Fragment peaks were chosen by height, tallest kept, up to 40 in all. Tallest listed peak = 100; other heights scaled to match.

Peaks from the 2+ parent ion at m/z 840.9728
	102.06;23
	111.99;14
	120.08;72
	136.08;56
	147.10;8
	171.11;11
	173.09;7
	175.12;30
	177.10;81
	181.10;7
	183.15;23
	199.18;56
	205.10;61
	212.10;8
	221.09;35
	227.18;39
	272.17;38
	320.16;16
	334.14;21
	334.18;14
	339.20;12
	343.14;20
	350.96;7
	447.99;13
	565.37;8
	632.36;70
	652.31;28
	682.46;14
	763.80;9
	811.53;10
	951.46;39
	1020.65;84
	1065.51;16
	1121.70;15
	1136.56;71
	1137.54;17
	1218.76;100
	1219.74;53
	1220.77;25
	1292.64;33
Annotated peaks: y_11 = 1218.76; y_9 = 1020.65; a_2 = 177.10; F immonium = 120.08; b_2 = 205.10; internal IL-28 = 199.18; internal IL = 227.18; y_2 = 272.17; y_1 = 175.12; E immonium = 102.06; b_3 = 334.14; y_10 = 1121.70; y_6 = 682.46; internal PIQ = 339.20; internal PIQIL = 565.37
Best candidate: GFEEPTPIQILAIPR
Confidence in the match: 0.99
Monoisotopic mass: 1679.9247 Da; Precursor mass error: +3.8 ppm; Matched intensity: 52%; Bond coverage: 8 of 14; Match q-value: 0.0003; Measured neutral mass: 1679.931 Da; Order not fixed by the main ion series: G1-F2, P7-Q9, I10-I13

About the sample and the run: Sample conditions: organism: Treponema pedis; material: cell pellet. The enzyme used for digestion was trypsin. Tandem mass spectra were obtained on Q Exactive.